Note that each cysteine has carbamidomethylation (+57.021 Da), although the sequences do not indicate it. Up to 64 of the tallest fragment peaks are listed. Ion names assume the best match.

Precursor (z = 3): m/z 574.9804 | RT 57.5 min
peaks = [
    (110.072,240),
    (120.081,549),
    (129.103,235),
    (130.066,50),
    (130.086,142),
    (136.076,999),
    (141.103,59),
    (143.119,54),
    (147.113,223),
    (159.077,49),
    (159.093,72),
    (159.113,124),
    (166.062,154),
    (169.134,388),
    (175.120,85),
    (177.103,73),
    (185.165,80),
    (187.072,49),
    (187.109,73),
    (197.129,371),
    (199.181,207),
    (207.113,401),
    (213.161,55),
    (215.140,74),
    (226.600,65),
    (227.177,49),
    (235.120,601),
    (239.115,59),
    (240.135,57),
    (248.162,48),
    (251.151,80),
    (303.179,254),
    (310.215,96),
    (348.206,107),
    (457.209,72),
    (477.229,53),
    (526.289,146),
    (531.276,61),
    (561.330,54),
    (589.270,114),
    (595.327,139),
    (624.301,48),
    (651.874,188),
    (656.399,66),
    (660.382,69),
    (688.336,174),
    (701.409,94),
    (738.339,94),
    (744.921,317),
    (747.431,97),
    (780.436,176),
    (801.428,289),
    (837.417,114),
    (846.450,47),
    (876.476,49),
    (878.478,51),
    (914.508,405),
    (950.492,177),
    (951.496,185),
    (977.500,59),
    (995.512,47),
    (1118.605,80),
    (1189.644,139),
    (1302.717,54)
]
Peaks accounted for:
- y1 +K, 147.11
- y2 +T, 248.16
- y7, 876.48
- y9 +EI, 1118.61
- y10 +A, 1189.64
- y10++, 595.33
- y11 +I, 1302.72
- y11++, 651.87
- y12++ +V, 701.41
- y13++ +S, 744.92
- y14++ +A, 780.44
- y1-H2O, 129.10
- y1-NH3, 130.09
- a2, 207.11
- imm. Y, 136.08
Best candidate: YASVIAEILREETTK
How sure: near certain, 99%
Other candidates: none found
Molecular formula: C76H127N19O26 | Theoretical neutral mass: 1721.9200 Da | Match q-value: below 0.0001 | Neutral mass: 1721.919 Da | Residues the ladder does not order: E7-I8, L9-T13

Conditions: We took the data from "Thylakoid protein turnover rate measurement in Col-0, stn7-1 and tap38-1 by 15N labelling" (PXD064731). Derived from Arabidopsis thaliana. Thylakoid proteins reduced (TCEP), alkylated (iodoacetamide), trypsin in-solution digest, C18 desalting; nano-LC (Ultimate 3000, PepMap C18) on Orbitrap Exploris 240 with a long acetonitrile gradient; 15N metabolic labelling for turnover. The sample: strain: Col-0; genotype: wild type; treatment: 15N metabolic labelling. The digestion used trypsin. The spectra come from Orbitrap Exploris 240, and fragmentation was by HCD.